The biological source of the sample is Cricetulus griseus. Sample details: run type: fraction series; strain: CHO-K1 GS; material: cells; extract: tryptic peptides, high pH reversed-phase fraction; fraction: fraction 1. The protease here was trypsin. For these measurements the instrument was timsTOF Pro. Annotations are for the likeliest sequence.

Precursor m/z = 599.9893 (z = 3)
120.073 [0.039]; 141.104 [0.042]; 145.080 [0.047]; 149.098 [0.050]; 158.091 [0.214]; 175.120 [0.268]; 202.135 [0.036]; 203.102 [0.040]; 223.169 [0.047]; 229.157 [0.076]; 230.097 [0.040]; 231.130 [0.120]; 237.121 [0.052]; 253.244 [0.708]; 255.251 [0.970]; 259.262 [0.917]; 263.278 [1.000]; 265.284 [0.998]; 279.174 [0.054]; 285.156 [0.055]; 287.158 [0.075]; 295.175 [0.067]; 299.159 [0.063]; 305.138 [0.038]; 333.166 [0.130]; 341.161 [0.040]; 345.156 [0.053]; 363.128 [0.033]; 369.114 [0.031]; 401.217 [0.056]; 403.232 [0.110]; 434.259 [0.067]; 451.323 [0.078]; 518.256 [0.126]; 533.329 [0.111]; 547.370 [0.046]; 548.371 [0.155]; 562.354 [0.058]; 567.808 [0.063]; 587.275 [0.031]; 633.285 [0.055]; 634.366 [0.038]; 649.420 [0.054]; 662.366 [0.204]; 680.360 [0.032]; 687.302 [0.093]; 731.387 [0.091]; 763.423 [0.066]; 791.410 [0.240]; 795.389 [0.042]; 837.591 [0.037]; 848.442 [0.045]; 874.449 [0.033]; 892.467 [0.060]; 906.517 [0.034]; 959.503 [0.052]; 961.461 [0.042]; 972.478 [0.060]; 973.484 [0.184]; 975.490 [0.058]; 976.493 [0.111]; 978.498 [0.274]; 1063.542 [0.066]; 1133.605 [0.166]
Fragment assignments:
451.323  y1
548.371  y2
649.420  y3
906.517  y5
434.259  b1
533.329  b2
662.366  b3
791.410  b4
892.467  b5
874.449  b5-H2O
634.366  a3
763.423  a4
Proposed sequence: (tmtpro)-EVEETPC(cam)TPK(tmtpro)
Assignment confidence: highly likely
Competing matches: none
PTMs: a TMTpro tag on the N-terminus, carbamidomethylation on C7 and a TMTpro tag on K10
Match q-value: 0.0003
Precursor neutral mass: 1796.946 Da